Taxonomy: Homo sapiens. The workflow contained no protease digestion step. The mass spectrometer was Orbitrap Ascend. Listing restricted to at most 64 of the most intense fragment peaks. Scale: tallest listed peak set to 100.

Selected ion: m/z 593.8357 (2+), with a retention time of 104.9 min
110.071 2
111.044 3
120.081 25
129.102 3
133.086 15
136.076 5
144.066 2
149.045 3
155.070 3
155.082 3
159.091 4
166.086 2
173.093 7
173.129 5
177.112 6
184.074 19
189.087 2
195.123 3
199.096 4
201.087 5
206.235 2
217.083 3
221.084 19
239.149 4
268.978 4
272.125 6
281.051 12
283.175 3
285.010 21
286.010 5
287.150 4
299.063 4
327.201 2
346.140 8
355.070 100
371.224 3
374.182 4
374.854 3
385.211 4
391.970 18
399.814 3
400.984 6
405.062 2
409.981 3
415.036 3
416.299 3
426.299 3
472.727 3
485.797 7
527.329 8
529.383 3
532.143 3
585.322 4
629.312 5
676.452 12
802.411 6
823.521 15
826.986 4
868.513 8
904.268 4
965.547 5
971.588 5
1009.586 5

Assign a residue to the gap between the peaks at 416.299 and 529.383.
Gap 113.084: leucine or isoleucine (L/I), residue mass 113.084.

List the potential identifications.
#1 DTFFFILRK 0.99

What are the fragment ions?
m/z 416.299: y3 +LRK
m/z 529.383: y4 +I
m/z 676.452: y5 +F
m/z 823.521: y6 +F
m/z 485.797: y7^2 +F
m/z 217.083: b2 +DT
m/z 129.102: y1-H2O
m/z 346.140: b3-H2O
m/z 189.087: a2
m/z 585.322: parent-NH3^2
m/z 120.081: immonium F

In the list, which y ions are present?
y3, y4, y5, y6 and y7.